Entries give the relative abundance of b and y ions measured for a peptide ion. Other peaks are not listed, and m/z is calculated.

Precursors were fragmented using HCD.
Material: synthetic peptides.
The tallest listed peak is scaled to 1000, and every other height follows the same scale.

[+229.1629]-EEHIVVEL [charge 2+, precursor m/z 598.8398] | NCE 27
* 261.14	60 = y2
* 360.21	100 = y3
* 369.70	530 = b4²⁺
* 419.24	1000 = b5²⁺
* 419.74	280 = y7²⁺
* 459.28	30 = y4
* 468.77	690 = b6²⁺
* 488.26	10 = b2
* 533.29	780 = b7²⁺
* 625.31	190 = b3
* 738.40	160 = b4
* 837.47	210 = b5
* 838.47	70 = y7
* 936.54	70 = b6

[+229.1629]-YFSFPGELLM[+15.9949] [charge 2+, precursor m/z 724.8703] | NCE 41
* 166.05	940 = y1
* 279.14	300 = y2
* 393.23	390 = b1
* 540.30	440 = b2
* 627.33	1000 = b3
* 774.40	910 = b4
* 871.46	50 = b5
* 928.48	350 = b6
* 1057.52	510 = b7

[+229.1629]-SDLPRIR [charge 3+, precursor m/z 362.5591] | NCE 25
* 175.12	60 = y1
* 271.18	50 = y4²⁺
* 288.20	30 = y2
* 317.20	10 = b1
* 327.72	1000 = y5²⁺
* 399.74	70 = b5²⁺
* 432.23	660 = b2
* 456.28	20 = b6²⁺
* 541.36	20 = y4
* 545.31	60 = b3

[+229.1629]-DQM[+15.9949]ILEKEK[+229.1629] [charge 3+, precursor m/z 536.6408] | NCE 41
* 317.21	140 = y3²⁺
* 345.20	180 = b1
* 376.28	940 = y1
* 438.27	40 = y5²⁺
* 473.26	1000 = b2
* 505.32	980 = y2
* 620.29	630 = b3
* 633.41	450 = y3
* 733.38	210 = b4
* 762.46	340 = y4
* 846.46	40 = b5
* 875.54	140 = y5